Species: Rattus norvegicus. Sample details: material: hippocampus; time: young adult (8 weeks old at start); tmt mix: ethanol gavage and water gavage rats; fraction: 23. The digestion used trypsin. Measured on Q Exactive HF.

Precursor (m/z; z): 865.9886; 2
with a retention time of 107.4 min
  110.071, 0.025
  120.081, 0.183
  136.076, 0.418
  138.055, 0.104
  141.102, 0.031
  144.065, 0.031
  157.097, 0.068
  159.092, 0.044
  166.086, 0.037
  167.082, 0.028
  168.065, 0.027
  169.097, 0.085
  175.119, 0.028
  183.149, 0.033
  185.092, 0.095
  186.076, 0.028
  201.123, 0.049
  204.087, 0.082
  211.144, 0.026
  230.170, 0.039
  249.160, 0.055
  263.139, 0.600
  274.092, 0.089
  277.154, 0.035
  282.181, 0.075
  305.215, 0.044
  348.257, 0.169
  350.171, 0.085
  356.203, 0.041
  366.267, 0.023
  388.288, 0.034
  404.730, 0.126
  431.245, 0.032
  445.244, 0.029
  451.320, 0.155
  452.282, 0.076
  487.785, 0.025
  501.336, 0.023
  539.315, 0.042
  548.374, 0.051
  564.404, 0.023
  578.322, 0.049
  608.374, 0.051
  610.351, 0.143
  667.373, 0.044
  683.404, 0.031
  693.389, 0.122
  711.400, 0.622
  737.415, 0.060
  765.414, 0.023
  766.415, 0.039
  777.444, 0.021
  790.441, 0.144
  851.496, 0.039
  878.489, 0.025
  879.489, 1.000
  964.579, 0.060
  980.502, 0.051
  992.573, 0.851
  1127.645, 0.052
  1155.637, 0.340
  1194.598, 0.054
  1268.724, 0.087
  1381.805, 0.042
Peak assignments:
166.086  y1
263.139  y2
350.171  y3
452.282  b1
539.315  b2
610.351  b3
711.400  b4
879.489  b6
992.573  b7
1155.637  b8
1268.724  b9
1381.805  b10
445.244  y4-H2O
693.389  b4-H2O
790.441  b5-H2O
683.404  a4
851.496  a6
964.579  a7
1127.645  a8
141.102  internal PA-CO
157.097  internal SP-CO
167.082  internal SP-H2O
169.097  internal PA
185.092  internal SP
201.123  internal LS
249.160  internal LY-CO
277.154  internal LY
282.181  internal PAL
120.081  imm(F)
136.076  imm(Y)
305.215  cleaved tag
Likeliest peptide: [TMTpro]-FSATPALYLLSPF
Certainty: 0.50
Alternatives: [TMTpro]-FSATPALYILSPF (confidence 0.50)
Measured neutral mass: 1729.963 Da